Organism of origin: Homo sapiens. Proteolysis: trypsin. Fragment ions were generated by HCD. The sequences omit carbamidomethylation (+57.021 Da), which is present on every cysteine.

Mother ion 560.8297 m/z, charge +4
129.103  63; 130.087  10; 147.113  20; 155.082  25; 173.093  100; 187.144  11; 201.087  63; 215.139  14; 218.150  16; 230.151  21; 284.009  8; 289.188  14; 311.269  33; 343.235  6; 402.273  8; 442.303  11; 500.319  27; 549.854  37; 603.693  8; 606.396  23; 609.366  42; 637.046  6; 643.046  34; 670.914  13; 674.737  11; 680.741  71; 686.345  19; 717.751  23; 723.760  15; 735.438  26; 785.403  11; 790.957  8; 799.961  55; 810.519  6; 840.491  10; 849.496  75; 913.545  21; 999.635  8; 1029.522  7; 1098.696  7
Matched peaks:
a2: 173.093
y15++: 849.496
y18+++: 680.741
y1-H2O: 129.103
b2: 201.087
y14++: 799.961
y16+++: 609.366
y10++: 549.854
y17+++: 643.046
y9++: 500.319
y13++: 735.438
y11++: 606.396
internal TK: 230.151
y16++: 913.545
y1: 147.113
y2: 218.150
y19+++: 723.760
internal LT: 215.139
y3: 289.188
y12++: 670.914
internal LT-CO: 187.144
internal LTKV: 442.303
y1-NH3: 130.087
y15-H2O++: 840.491
y4: 402.273
y9: 999.635
y14-H2O++: 790.957
b9: 1029.522
y10: 1098.696
internal LTK: 343.235
Matches:
1) AELTKVEEEIVTLRQVLAAK [0.99]
Precursor mass error: +4.9 ppm
Matched intensity: 85%
Bonds covered: 15 of 19
Protein: Tumor protein D54 (TPD52L2, O43399)
Protein positions: 51-70
Precursor neutral mass: 2239.290 Da